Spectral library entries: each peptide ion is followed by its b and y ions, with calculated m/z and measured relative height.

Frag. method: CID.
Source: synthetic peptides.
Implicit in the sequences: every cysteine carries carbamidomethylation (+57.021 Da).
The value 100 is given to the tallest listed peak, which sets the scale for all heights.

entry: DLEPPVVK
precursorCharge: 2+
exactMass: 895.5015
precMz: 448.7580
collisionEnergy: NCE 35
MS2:
147.113|1 <y1>
229.118|46 <b2>
246.181|2 <y2>
334.703|4 <y6++>
358.161|40 <b3>
391.245|2 <y7++>
442.302|3 <y4>
539.355|100 <y5>
651.335|1 <b6>
668.398|75 <y6>
750.403|2 <b7>
$$$$

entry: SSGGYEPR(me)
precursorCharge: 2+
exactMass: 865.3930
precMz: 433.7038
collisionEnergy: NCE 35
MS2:
175.071|30 <b2>
189.135|17 <y1>
232.093|5 <b3>
286.187|39 <y2>
289.114|21 <b4>
318.161|6 <y5++>
346.672|31 <y6++>
390.188|18 <y7++>
415.230|79 <y3>
452.178|19 <b5>
578.293|32 <y4>
581.220|20 <b6>
635.315|26 <y5>
678.273|5 <b7>
692.336|100 <y6>
779.368|1 <y7>
$$$$

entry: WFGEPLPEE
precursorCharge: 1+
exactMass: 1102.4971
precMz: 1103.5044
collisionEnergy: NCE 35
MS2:
334.155|2 <b2>
374.156|47 <y3>
487.240|2 <y4>
520.219|6 <b4>
584.293|67 <y5>
617.272|2 <b5>
713.335|5 <y6>
730.356|100 <b6>
770.357|16 <y7>
827.409|4 <b7>
917.425|5 <y8>
956.451|47 <b8>
$$$$

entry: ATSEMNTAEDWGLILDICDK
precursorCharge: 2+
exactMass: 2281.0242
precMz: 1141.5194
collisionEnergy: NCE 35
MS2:
389.167|2 <b4>
422.170|26 <y3>
520.207|3 <b5>
535.254|27 <y4>
616.821|6 <y10++>
634.250|5 <b6>
650.281|61 <y5>
735.298|7 <b7>
763.365|100 <y6>
806.335|5 <b8>
876.450|84 <y7>
881.919|2 <y15++>
935.378|8 <b9>
947.440|4 <y16++>
989.534|22 <y8>
1011.961|4 <y17++>
1046.555|100 <y9>
1050.404|23 <b10>
1055.477|13 <y18++>
1106.001|3 <y19++>
1232.634|51 <y10>
1236.484|18 <b11>
1293.505|8 <b12>
1347.661|58 <y11>
1406.589|24 <b13>
1476.704|61 <y12>
1519.673|33 <b14>
1547.741|39 <y13>
1632.757|22 <b15>
1648.789|24 <y14>
1747.784|15 <b16>
1762.832|21 <y15>
1860.868|13 <b17>
1893.872|7 <y16>
$$$$

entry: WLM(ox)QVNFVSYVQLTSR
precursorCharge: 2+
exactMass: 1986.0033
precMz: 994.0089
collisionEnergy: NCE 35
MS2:
363.199|12 <y3>
447.206|9 <b3>
476.283|18 <y4>
477.256|3 <y8++>
526.790|12 <y9++>
575.265|12 <b4>
600.325|6 <y10++>
604.341|27 <y5>
657.346|21 <y11++>
674.333|24 <b5>
703.410|27 <y6>
770.910|3 <y13++>
788.376|12 <b6>
844.427|64 <y14++>
866.473|33 <y7>
900.969|6 <y15++>
935.444|21 <b7>
953.505|100 <y8>
1034.513|33 <b8>
1052.573|48 <y9>
1121.545|6 <b9>
1199.642|45 <y10>
1284.608|9 <b10>
1313.685|100 <y11>
1383.677|15 <b11>
1412.753|30 <y12>
1511.735|12 <b12>
1540.812|21 <y13>
1624.819|12 <b13>
1687.847|3 <y14>
1725.867|3 <b14>
$$$$

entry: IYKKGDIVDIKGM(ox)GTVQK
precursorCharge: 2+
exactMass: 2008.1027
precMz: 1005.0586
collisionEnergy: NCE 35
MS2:
532.309|6 <y5>
533.345|11 <b4>
590.366|11 <b5>
705.393|33 <b6>
736.366|50 <y7>
802.937|33 <y15++>
818.477|33 <b7>
864.461|39 <y8>
866.985|39 <y16++>
867.977|11 <b16++>
917.545|44 <b8>
932.006|56 <b17++>
948.517|11 <y17++>
977.545|100 <y9>
1032.572|100 <b9>
1092.572|39 <y10>
1145.656|44 <b10>
1191.640|33 <y11>
1273.751|44 <b11>
1304.724|39 <y12>
1330.773|6 <b12>
1419.751|6 <y13>
1476.773|50 <y14>
1477.808|22 <b13>
1604.868|11 <y15>
1734.946|11 <b16>
$$$$

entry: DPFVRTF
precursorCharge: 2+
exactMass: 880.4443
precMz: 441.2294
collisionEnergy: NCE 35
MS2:
166.086|11 <y1>
213.087|18 <b2>
267.134|8 <y2>
335.190|72 <y5++>
358.690|8 <b6++>
360.155|41 <b3>
383.716|53 <y6++>
423.235|100 <y3>
459.224|17 <b4>
522.303|69 <y4>
615.325|7 <b5>
669.372|73 <y5>
716.373|11 <b6>
766.425|1 <y6>
$$$$

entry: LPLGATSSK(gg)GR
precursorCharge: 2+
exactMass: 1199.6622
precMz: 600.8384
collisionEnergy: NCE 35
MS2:
211.144|9 <b2>
232.140|4 <y2>
324.228|6 <b3>
324.675|1 <y5++>
375.199|2 <y6++>
381.250|5 <b4>
410.717|2 <y7++>
439.228|4 <y8++>
452.287|9 <b5>
474.278|8 <y3>
485.272|2 <b9++>
495.770|10 <y9++>
513.783|1 <b10++>
544.296|100 <y10++>
553.334|7 <b6>
561.310|15 <y4>
640.366|1 <b7>
648.342|21 <y5>
727.398|1 <b8>
749.390|38 <y6>
820.427|15 <y7>
877.449|50 <y8>
969.536|3 <b9>
990.533|23 <y9>
1026.558|1 <b10>
1087.585|2 <y10>
$$$$

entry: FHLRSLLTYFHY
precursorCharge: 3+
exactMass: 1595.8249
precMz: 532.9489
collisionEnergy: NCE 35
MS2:
182.081|2 <y1>
199.613|2 <b3++>
233.608|2 <y3++>
285.135|26 <b2>
315.140|2 <y4++>
319.140|18 <y2>
321.180|3 <b5++>
365.663|5 <y5++>
377.722|22 <b6++>
398.219|8 <b3>
422.205|4 <y6++>
434.264|35 <b7++>
466.208|16 <y3>
478.747|32 <y7++>
484.787|23 <b8++>
522.263|10 <y8++>
554.320|1 <b4>
566.319|26 <b9++>
600.314|10 <y9++>
629.272|15 <y4>
639.853|24 <b10++>
641.352|6 <b5>
656.856|100 <y10++>
708.383|19 <b11++>
725.385|12 <y11++>
730.320|29 <y5>
754.436|9 <b6>
843.404|9 <y6>
867.520|6 <b7>
968.568|2 <b8>
1131.631|1 <b9>
1278.699|1 <b10>
$$$$

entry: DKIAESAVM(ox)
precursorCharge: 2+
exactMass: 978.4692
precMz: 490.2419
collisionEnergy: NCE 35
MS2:
166.053|33 <y1>
244.129|2 <b2>
265.122|18 <y2>
336.159|6 <y3>
357.213|8 <b3>
358.185|3 <b7++>
407.719|3 <b8++>
423.191|50 <y4>
428.250|13 <b4>
552.233|11 <y5>
557.293|57 <b5>
623.271|10 <y6>
644.325|9 <b6>
715.362|22 <b7>
736.355|3 <y7>
814.430|100 <b8>
$$$$

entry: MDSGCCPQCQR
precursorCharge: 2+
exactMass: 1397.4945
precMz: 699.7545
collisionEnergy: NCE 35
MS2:
247.075|3 <b2>
303.178|8 <y2>
334.107|3 <b3>
391.128|2 <b4>
424.679|4 <y6++>
463.208|31 <y3>
504.694|9 <y7++>
533.205|13 <y8++>
551.159|13 <b5>
576.721|61 <y9++>
591.267|7 <y4>
634.234|11 <y10++>
688.320|100 <y5>
711.190|11 <b6>
808.242|1 <b7>
848.350|60 <y6>
936.301|15 <b8>
1008.381|10 <y7>
1065.402|14 <y8>
1096.332|6 <b9>
1152.434|7 <y9>
1224.390|7 <b10>
1267.461|1 <y10>
$$$$

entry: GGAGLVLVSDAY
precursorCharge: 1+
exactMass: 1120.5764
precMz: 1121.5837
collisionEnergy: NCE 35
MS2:
356.193|1 <b5>
455.261|7 <b6>
554.246|5 <y5>
568.345|19 <b7>
667.414|60 <b8>
754.446|18 <b9>
766.398|4 <y7>
869.473|27 <b10>
879.482|1 <y8>
936.504|1 <y9>
940.510|100 <b11>
1007.541|1 <y10>
$$$$

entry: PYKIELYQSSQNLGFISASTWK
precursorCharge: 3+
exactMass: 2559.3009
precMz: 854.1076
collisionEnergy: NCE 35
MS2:
261.123|4 <b2>
296.658|1 <y5++>
316.176|4 <b5++>
333.192|4 <y2>
340.174|2 <y6++>
372.718|4 <b6++>
389.218|6 <b3>
434.240|5 <y3>
454.250|4 <b7++>
470.250|4 <y8++>
498.761|7 <y9++>
502.302|9 <b4>
518.279|7 <b8++>
521.272|12 <y4>
555.303|6 <y10++>
561.795|4 <b9++>
592.309|13 <y5>
605.311|7 <b10++>
612.325|14 <y11++>
631.345|16 <b5>
669.340|11 <b11++>
676.354|11 <y12++>
679.341|36 <y6>
719.870|13 <y13++>
726.362|20 <b12++>
744.429|28 <b6>
763.386|25 <y14++>
782.904|26 <b13++>
792.425|59 <y7>
811.415|49 <b14++>
827.415|46 <y15++>
884.949|15 <b15++>
907.492|26 <b7>
908.947|18 <y16++>
939.493|29 <y8>
941.491|18 <b16++>
965.489|13 <y17++>
985.007|11 <b17++>
996.515|100 <y9>
1020.525|11 <b18++>
1030.010|12 <y18++>
1035.551|19 <b8>
1064.042|12 <b19++>
1086.552|9 <y19++>
1109.599|22 <y10>
1114.565|7 <b20++>
1122.583|12 <b9>
1150.600|12 <y20++>
1207.605|11 <b21++>
1209.615|7 <b10>
1223.642|20 <y11>
1232.131|6 <y21++>
1337.674|6 <b11>
1351.700|4 <y12>
1438.733|5 <y13>
1525.765|5 <y14>
1621.822|1 <b14>
$$$$